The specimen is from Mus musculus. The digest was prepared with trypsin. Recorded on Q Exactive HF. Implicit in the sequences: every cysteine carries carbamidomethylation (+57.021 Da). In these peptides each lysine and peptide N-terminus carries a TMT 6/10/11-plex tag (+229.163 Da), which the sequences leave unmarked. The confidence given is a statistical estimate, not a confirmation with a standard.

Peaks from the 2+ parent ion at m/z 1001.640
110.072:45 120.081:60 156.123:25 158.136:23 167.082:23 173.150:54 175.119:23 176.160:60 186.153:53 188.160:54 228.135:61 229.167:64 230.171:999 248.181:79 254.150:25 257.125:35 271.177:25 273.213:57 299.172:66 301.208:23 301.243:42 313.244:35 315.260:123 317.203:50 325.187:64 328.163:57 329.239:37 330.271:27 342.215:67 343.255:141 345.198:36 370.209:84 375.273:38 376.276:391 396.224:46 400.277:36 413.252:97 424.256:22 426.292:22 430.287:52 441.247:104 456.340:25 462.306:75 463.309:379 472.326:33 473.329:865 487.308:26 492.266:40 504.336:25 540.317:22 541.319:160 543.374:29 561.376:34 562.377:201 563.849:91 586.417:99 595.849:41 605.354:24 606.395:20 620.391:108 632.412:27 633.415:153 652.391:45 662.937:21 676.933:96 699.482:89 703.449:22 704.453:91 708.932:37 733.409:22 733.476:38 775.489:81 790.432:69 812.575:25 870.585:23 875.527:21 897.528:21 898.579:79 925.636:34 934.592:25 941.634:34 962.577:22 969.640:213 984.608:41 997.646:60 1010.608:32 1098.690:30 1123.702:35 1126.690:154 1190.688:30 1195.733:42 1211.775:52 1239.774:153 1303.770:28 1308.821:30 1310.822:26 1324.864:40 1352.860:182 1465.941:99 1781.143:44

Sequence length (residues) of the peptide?
11 residues in total.

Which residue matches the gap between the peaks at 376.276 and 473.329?
The residue matching the gap of 97.053 is proline (P), residue mass 97.053.

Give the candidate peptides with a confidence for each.
LM[Oxidation]DKVELLLPK
ID confidence: confident
Could also be: none

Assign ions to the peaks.
whole tag at 230.171, a1 at 315.260, b1 at 343.255, y1 at 376.276, b2-CH4SO at 426.292, y6-H2O++ at 462.306, y2 at 473.329, b3-CH4SO at 541.319, y3 at 586.417, b6++ at 595.849, b7++ at 652.391, y8++ at 699.482, b8++ at 708.932, y5 at 812.575, b4-CH4SO at 898.579, y6 at 941.634, b4 at 962.577, prec-CH4SO++ at 969.640, b5-CH4SO at 997.646, b6-CH4SO at 1126.690, b6 at 1190.688, b7-CH4SO at 1239.774, b7 at 1303.770, b8-CH4SO at 1352.860, b9-CH4SO at 1465.941

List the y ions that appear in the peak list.
y1, y2, y3, y5, y6 and y8.

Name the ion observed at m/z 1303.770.
m/z 1303.770 is identified as b7, representing the first 7 residues (LMDKVEL), charge 1+.

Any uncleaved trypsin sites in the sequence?
The sequence shows 1: after K4.